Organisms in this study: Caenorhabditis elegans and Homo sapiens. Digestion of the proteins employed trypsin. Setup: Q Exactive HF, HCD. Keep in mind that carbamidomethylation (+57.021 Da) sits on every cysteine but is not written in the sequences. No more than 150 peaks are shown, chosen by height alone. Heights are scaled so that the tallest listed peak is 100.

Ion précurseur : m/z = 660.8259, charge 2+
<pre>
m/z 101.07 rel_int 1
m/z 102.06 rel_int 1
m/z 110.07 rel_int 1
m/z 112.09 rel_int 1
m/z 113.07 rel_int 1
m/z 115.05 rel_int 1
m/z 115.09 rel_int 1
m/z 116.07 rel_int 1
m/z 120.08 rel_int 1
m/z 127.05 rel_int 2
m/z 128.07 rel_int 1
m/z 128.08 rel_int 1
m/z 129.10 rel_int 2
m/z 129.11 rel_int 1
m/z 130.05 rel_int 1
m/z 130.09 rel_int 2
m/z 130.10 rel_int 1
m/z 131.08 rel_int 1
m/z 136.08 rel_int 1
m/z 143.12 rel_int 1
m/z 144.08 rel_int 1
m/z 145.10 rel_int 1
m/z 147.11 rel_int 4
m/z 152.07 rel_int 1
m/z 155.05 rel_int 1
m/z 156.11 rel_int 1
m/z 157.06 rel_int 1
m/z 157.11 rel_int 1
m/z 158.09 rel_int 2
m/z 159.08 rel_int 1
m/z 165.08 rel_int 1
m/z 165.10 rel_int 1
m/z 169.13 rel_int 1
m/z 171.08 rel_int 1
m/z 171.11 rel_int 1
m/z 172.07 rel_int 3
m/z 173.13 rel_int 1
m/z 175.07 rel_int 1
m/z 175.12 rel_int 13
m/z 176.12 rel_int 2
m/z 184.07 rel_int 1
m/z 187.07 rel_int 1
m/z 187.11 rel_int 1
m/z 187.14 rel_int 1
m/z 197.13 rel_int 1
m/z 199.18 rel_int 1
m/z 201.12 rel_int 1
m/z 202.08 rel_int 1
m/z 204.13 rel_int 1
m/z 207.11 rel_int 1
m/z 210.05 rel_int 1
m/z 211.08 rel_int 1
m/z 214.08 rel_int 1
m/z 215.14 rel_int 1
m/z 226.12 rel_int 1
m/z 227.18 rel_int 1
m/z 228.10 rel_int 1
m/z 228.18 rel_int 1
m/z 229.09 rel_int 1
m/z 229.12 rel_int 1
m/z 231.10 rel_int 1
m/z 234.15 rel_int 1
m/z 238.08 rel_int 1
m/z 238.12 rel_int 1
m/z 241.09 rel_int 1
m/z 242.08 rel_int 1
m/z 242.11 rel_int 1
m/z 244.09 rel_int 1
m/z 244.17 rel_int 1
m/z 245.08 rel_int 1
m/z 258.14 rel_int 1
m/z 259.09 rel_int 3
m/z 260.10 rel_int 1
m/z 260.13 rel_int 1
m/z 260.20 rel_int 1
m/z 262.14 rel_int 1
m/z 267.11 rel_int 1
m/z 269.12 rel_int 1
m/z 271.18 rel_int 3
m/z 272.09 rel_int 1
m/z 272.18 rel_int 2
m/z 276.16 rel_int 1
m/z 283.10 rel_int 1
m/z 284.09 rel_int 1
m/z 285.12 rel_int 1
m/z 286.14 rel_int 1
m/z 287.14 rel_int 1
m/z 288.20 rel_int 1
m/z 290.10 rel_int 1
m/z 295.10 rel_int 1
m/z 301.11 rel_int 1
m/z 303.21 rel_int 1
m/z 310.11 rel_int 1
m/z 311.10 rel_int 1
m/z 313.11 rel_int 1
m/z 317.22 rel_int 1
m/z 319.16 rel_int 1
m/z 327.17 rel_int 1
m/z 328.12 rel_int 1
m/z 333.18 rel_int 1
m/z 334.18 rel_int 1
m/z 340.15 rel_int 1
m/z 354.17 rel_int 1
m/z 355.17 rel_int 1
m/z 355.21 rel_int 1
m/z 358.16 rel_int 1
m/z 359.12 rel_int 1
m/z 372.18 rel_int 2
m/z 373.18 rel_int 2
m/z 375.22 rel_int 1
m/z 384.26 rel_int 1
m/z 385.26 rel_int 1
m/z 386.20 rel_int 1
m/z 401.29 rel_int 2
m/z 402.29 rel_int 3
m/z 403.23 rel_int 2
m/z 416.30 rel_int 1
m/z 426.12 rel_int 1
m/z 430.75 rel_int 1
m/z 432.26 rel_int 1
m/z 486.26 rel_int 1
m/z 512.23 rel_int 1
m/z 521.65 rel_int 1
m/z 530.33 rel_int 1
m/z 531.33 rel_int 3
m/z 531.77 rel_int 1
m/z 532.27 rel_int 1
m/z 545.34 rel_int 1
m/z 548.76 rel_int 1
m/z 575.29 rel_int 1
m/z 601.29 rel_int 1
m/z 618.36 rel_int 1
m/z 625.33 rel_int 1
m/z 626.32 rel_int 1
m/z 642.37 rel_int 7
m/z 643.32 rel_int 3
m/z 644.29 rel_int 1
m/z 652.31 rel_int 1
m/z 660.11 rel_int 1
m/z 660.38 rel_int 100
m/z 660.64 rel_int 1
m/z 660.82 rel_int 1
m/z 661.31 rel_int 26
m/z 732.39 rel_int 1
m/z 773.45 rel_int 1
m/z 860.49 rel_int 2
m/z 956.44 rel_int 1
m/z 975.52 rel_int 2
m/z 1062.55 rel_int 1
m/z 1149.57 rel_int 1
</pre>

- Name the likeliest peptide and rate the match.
  GNSSDSIDEIRK (near certain, 99%)

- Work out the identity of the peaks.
  y1 = 147.11, y2 = 303.21, y3 = 416.30, y4 = 545.34, y6 = 773.45, y7 = 860.49, y7^2+ = 430.75, y8 = 975.52, y9 = 1062.55, y9^2+ = 531.77, y10 = 1149.57, y10^2+ = 575.29, b2 = 172.07, y1-H2O = 129.10, y1-NH3 = 130.09, b2-NH3 = 155.05, b3-NH3 = 242.08, b4-H2O = 328.12, a2 = 144.08, p-NH3^2+ = 652.31, int. SSD-H2O = 272.09, int. SSD = 290.10, int. IDE-H2O = 340.15, int. IDE = 358.16, imm. E = 102.06, imm. R-NH3 = 112.09, imm. R = 129.11

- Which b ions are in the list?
  b2.

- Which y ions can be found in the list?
  y1, y2, y3, y4, y6, y7, y8, y9 and y10.

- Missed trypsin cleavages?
  1 found, after R11.